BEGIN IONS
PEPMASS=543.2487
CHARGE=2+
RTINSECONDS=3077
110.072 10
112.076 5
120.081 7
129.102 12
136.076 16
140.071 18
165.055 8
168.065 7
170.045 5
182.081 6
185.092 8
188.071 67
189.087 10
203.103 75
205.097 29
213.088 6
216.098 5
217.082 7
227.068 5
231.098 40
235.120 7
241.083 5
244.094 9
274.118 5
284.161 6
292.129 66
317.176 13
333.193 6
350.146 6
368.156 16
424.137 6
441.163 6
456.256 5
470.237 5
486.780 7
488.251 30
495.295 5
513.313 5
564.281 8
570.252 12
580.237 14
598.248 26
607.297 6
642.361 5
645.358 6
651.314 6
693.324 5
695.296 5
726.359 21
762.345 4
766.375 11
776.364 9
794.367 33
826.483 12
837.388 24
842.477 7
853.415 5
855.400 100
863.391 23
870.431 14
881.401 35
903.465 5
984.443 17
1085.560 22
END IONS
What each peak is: 205.10 -> y1 | 292.13 -> y2 | 488.25 -> y4 | 726.36 -> y6 | 855.40 -> y7 | 984.44 -> y8 | 231.10 -> b2 | 598.25 -> b5 | 695.30 -> b6 | 794.37 -> b7 | 881.40 -> b8 | 274.12 -> y2-H2O | 470.24 -> y4-H2O | 607.30 -> y5-H2O | 837.39 -> y7-H2O | 213.09 -> b2-H2O | 580.24 -> b5-H2O | 776.36 -> b7-H2O | 863.39 -> b8-H2O | 203.10 -> a2 | 570.25 -> a5 | 766.38 -> a7 | 235.12 -> HP internal | 284.16 -> PVS internal | 350.15 -> ETH-H2O internal | 368.16 -> ETH internal | 110.07 -> imm H
Proposed peptides:
1) TEETHPVSW: 99%
Molecular formula: C48H68N12O17
Intensity explained: 64%
Cleavages seen: 7 of 8
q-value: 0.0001
Protein's organism: Homo sapiens
Precursor neutral mass: 1084.483 Da
Order not shown by the fragments: T4-H5

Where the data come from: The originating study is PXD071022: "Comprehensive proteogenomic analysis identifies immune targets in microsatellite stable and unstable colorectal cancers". The sample originates from Homo sapiens. HLA class I immunopeptidomics of primary colorectal tumours was combined with matched RNA-seq. The aim was to find tumour-associated and aberrantly expressed tumour-specific antigens, and to test whether microsatellite-stable tumours are antigen poor compared with microsatellite-unstable ones. Each tumour gave one immunoprecipitation, injected twice. Sample conditions: material: primary tumor tissue (sigmoid colon); clinical group: colon adenocarcinoma; extract: HLA class I peptides (W6/32 immunoprecipitation). The peptides were analyzed without enzymatic digestion. Source instrument: Orbitrap Ascend.